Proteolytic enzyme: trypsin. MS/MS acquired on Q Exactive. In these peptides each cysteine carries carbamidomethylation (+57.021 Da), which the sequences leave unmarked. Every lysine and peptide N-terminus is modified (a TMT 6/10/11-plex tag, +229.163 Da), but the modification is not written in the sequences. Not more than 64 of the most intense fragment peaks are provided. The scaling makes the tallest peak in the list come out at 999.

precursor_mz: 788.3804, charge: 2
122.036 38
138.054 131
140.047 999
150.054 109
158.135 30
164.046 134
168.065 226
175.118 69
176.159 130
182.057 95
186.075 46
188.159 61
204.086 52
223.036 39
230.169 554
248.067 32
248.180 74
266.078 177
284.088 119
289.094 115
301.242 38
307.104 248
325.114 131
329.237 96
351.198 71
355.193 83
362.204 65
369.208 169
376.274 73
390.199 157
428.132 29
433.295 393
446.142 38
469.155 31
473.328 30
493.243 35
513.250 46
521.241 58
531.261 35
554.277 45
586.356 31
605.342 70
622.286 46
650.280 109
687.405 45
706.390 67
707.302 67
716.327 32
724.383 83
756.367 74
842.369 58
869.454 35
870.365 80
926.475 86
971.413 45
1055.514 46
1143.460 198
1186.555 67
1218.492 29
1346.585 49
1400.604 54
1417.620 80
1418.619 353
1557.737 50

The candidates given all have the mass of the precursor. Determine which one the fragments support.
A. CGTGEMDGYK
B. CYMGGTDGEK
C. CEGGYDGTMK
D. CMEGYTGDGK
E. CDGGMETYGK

Best fit: D

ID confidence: high
Assignments: {"230.169": "cleaved tag", "362.204": "a(1)", "376.274": "y(1)", "390.199": "b(1)", "433.295": "y(2)", "493.243": "a(2)", "521.241": "b(2)", "605.342": "y(4)", "622.286": "a(3)", "650.280": "b(3)", "706.390": "y(5)", "707.302": "b(4)", "842.369": "a(5)", "869.454": "y(6)", "870.365": "b(5)", "926.475": "y(7)", "971.413": "b(6)", "1055.514": "y(8)", "1143.460": "b(8)", "1186.555": "y(9)"}